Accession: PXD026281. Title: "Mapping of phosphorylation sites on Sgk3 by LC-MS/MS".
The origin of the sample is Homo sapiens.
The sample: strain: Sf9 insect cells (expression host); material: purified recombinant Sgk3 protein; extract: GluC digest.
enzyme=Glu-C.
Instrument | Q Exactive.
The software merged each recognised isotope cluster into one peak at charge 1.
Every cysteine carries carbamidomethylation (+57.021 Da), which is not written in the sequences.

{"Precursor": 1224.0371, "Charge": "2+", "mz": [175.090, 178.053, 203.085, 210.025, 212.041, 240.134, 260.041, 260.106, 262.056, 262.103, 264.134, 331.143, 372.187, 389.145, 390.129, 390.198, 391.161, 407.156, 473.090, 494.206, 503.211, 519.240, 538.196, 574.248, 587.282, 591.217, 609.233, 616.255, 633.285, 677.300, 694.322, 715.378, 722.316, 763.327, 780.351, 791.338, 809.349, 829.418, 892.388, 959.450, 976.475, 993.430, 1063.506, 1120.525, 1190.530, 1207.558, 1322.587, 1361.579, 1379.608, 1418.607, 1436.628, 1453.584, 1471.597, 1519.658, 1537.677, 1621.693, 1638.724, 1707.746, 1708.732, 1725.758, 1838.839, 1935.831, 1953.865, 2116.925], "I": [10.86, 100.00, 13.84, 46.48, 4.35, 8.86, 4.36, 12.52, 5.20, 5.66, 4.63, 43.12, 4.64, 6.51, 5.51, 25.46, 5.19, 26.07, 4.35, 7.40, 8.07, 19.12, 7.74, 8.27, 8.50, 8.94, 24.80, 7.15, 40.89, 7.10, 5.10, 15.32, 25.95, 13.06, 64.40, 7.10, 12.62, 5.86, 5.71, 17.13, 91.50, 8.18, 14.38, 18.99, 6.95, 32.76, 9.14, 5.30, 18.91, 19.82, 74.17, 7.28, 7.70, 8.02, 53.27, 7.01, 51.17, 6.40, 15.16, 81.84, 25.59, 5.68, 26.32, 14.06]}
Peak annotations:
262.103,y2+
390.198,y3+
519.240,y4+
633.285,y5+
780.351,y6+
976.475,y8+
1063.506,y9+
1120.525,y10+
1207.558,y11+
1322.587,y12+
1379.608,y13+
1436.628,y14+
1537.677,y15+
1638.724,y16+
1725.758,y17+
1838.839,y18+
1953.865,y19+
2116.925,y20+
203.085,b2+
331.143,b3+
494.206,b4+
609.233,b5+
722.316,b6+
809.349,b7+
1471.597,b15+
372.187,y3-H2O+
616.255,y5-NH3+
763.327,y6-NH3+
959.450,y8-NH3+
1190.530,y11-NH3+
1418.607,y14-H2O+
1519.658,y15-H2O+
1621.693,y16-NH3+
1707.746,y17-H2O+
1708.732,y17-NH3+
591.217,b5-H2O+
791.338,b7-H2O+
892.388,b8-H2O+
993.430,b9-H2O+
1453.584,b15-H2O+
175.090,a2+
694.322,a6+
260.106,internal-MQ
391.161,internal-FNE
407.156,internal-QYD
538.196,internal-MQYD
587.282,internal-PVFNE
715.378,internal-PVFNEK
Peptide: AMQYDLSTTGGN[+0.9840]SGSPVFNEKNE 0.99
Molecular formula: C102H155N27O41S; Calculated monoisotopic mass: 2446.0594 Da; Backbone bonds with an ion: 19 of 22; Protein match: Glutamyl endopeptidase (sspA, P0C1U8); Location: 225-247; Neutral mass: 2446.060 Da; Order not shown by the fragments: A1-M2, P16-V17, N22-E23